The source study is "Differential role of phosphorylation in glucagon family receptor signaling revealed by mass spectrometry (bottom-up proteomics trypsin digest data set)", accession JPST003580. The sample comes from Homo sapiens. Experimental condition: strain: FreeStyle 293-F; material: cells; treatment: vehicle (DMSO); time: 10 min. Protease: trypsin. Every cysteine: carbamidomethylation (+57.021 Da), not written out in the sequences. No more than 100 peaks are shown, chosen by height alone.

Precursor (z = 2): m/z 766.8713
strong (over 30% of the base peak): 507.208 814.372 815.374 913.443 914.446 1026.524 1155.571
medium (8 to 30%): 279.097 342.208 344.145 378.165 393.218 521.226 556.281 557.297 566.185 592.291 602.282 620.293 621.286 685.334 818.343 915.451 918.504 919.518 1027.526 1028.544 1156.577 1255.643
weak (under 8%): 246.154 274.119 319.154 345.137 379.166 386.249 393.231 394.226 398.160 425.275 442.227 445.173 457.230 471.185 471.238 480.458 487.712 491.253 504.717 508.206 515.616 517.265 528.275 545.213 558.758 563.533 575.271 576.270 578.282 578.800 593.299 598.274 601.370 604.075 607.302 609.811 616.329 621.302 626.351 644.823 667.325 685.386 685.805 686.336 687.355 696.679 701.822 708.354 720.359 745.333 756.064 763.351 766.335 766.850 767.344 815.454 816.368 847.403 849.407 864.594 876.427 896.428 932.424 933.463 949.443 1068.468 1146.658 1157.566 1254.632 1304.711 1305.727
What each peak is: 246.15 y_2; 393.22 y_3; 556.28 y_4; 685.33 y_5; 814.37 y_6; 913.44 y_7; 457.23 y_7^2; 1026.52 y_8; 1155.57 y_9; 578.28 y_9^2; 1254.63 y_10; 279.10 b_2; 378.17 b_3; 507.21 b_4; 620.29 b_5; 667.33 y_5-H2O; 896.43 y_7-NH3; 602.28 b_5-H2O; 344.15 int. DVE; 521.23 int. VEEY; 379.17 b_3 13C; 621.30 b_5 13C; 686.34 y_5 13C; 815.37 y_6 13C; 914.45 y_7 13C; 915.45 y_7 13C2; 1027.53 y_8 13C; 1156.58 y_9 13C
Best hit: YDVEIVEEYFAR, very high
Modifications: none | Chemical formula: C71H101N15O23 | Calculated monoisotopic mass: 1531.7195 Da | Error: +5.6 ppm | Share of listed intensity explained: 62% | Bonds covered: 9 of 11 | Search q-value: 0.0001 | Organism: Homo sapiens | Precursor neutral mass: 1531.728 Da | Residues whose order the peaks leave open: Y1-D2, A11-R12